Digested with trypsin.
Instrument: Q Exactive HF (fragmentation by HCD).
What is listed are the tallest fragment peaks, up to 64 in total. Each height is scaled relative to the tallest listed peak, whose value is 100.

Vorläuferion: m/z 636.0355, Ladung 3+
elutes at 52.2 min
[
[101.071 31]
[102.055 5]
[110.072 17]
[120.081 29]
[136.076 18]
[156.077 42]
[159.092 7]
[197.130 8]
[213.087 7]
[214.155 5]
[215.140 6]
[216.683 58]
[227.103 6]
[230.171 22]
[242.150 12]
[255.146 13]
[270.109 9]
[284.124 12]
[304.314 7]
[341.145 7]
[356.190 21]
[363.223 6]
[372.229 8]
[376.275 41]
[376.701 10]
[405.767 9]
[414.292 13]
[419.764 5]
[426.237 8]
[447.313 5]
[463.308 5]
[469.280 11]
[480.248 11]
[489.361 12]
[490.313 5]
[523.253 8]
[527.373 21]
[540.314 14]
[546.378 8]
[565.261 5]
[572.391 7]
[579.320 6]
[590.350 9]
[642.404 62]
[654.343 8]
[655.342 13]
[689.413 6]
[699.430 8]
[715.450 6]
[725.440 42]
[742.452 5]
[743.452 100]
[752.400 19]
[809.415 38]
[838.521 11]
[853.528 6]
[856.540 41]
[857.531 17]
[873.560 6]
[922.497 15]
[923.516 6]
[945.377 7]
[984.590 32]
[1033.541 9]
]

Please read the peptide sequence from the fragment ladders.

Precursor: m/z 636.0355; charge: 3+; neutral mass: 1905.085 Da.

y ladder from the C-terminus, baseline water + proton = 19.018:
y1 156.077: +137.059 = H
y2 255.146: +99.069 = V
y3 356.190: +101.044 = T
y4 469.280: +113.090 = L/I
y5 540.314: +71.034 = A
y6 655.342: +115.028 = D
y7 752.400: +97.058 = P
y8 809.415: +57.015 = G
y9 922.497: +113.082 = L/I
The gap from the last y ion to the whole peptide (MH+) is 983.59, which corresponds to a gap that this step does not resolve

Here is the b series, read from the N-terminus and starting from a proton (1.007):
b2 414.292: +413.285 = a gap that could be A + L/I, after taking off the terminal +229.16
b3 527.373: +113.081 = L/I
b4 642.404: +115.031 = D
b5 743.452: +101.048 = T
b6 856.540: +113.088 = L/I
b7 984.590: +128.050 = Q

Partial sequence: (413.285 Da)LDTLQLGPDALTVH. Each L may be isoleucine.

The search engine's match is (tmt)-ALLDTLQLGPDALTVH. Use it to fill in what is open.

(tmt)-AL weighs 413.284, for the gap of 413.285.
The peptide's calculated mass is 1905.077 Da.

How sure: 99%
Peak identities: 101.071 [imm(Q)]; 110.072 [imm(H)]; 156.077 [y1]; 197.130 [internal TL-H2O]; 213.087 [internal PD]; 214.155 [internal LQ-CO]; 215.140 [internal TL]; 230.171 [whole tag]; 242.150 [internal LQ]; 255.146 [y2]; 270.109 [internal GPD]; 284.124 [internal PDA]; 341.145 [internal GPDA]; 356.190 [y3]; 376.701 [y7 2+]; 414.292 [b2]; 469.280 [y4]; 527.373 [b3]; 540.314 [y5]; 642.404 [b4]; 655.342 [y6]; 725.440 [b5-H2O]; 743.452 [b5]; 752.400 [y7]; 809.415 [y8]; 838.521 [b6-H2O]; 856.540 [b6]; 922.497 [y9]; 984.590 [b7]; 1033.541 [y10-NH3]